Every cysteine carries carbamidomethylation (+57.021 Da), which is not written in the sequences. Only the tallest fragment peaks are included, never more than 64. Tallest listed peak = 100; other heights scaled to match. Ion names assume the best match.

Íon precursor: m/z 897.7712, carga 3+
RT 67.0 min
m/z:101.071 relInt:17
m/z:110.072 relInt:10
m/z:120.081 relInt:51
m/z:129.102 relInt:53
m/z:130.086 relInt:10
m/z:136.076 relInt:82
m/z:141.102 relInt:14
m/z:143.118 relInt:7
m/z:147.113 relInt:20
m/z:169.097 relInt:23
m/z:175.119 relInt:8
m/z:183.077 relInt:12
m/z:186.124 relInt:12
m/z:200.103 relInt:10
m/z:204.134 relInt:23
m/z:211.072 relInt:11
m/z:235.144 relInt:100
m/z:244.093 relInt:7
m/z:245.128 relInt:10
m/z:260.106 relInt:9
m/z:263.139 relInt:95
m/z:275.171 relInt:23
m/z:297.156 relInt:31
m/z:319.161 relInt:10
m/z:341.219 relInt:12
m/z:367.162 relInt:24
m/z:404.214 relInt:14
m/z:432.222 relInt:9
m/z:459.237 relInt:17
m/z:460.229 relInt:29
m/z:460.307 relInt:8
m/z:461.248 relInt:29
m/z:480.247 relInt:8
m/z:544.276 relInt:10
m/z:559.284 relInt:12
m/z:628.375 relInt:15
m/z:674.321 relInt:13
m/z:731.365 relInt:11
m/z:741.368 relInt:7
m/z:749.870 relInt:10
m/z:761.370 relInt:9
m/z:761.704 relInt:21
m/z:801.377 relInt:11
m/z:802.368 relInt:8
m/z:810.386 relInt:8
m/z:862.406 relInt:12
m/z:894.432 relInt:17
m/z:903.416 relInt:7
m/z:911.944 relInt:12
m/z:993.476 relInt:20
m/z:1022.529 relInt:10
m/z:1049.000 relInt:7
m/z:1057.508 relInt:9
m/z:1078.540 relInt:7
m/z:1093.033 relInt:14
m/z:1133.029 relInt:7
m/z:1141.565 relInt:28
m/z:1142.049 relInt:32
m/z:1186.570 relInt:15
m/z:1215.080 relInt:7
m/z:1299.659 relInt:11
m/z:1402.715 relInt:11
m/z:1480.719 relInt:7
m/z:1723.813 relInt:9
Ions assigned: 147.113 [y1]; 204.134 [y2]; 275.171 [y3]; 404.214 [y4]; 731.365 [y7]; 894.432 [y8]; 1022.529 [y9]; 1480.719 [y13]; 1723.813 [y15]; 862.406 [y15^2]; 911.944 [y16^2]; 993.476 [y17^2]; 1057.508 [y18^2]; 1093.033 [y19^2]; 761.370 [y20^3]; 1215.080 [y21^2]; 810.386 [y21^3]; 263.139 [b2]; 129.102 [y1-H2O]; 130.086 [y1-NH3]; 186.124 [y2-H2O]; 1049.000 [y18-NH3^2]; 1133.029 [y20-NH3^2]; 245.128 [b2-H2O]; 235.144 [a2]; 141.102 [int PA-CO]; 169.097 [int PA]; 200.103 [int AQ]; 244.093 [int DQ]; 297.156 [int PAQ]; 559.284 [int PAQYV]; 101.071 [imm Q]; 120.081 [imm F]; 136.076 [imm Y]; 761.704 [y20^3 isotope]
Best match: VYFPAQYVDQTDLEKYNNVEAGK
Probability correct: 0.99
Formula: C122H179N29O40
Theoretical neutral mass: 2690.2864 Da
Precursor error: +2.0 ppm
Protein: Hydroxymethylglutaryl-CoA synthase, mitochondrial (HMGCS2, P54868)
Neutral mass: 2690.292 Da
Order not shown by the fragments: V1-Y2, D9-Q10, T11-E14, N17-V19

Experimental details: Sample: Homo sapiens. Sample conditions: material: liver tissue; method: LC-MS/MS, Q Exactive HF. Acquired with HCD fragmentation.